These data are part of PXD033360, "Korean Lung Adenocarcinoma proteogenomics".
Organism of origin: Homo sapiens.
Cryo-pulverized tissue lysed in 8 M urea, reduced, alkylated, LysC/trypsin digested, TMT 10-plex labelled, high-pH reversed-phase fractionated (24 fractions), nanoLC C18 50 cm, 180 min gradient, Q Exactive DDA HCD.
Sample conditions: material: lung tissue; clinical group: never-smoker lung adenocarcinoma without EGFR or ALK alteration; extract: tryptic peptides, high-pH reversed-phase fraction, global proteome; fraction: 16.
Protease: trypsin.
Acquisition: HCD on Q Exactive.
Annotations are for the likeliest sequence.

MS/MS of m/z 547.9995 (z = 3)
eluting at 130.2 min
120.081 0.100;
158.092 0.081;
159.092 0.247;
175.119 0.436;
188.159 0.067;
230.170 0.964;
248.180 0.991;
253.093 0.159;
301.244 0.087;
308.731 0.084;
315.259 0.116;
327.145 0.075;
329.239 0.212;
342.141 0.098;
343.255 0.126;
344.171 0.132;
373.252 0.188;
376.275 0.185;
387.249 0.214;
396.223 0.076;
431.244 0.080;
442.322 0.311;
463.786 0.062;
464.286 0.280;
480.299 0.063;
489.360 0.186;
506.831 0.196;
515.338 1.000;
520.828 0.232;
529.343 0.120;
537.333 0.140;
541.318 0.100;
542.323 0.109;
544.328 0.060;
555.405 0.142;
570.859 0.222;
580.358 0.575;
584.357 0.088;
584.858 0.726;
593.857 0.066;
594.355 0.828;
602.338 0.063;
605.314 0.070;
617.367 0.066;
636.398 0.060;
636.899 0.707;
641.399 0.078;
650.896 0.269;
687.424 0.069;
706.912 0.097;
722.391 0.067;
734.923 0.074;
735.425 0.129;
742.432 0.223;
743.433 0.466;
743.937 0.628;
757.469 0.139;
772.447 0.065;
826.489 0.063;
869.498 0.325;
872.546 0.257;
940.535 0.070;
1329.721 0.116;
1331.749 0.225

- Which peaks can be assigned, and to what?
  175.12 (y1 +R); 602.34 (y4 +QIW); 772.45 (y6 +GL); 869.50 (y7 +P); 387.25 (b3^2 +(+229.16)-GK(+229.16)E); 464.29 (b5^2 +PG); 520.83 (b6^2 +L); 584.86 (b7^2 +Q); 641.40 (b8^2 +I); 158.09 (y1-17); 344.17 (y2-17); 542.32 (p-17^3); 396.22 (int. PGLQ); 584.36 (int. K(+229.16)EP); 159.09 (imm W); 230.17 (whole tag)

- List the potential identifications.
  (+229.16)-GK(+229.16)EPGLQIWR, 0.99

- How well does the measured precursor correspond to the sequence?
  The calculated m/z is 547.9995, so the error is -0.1 ppm.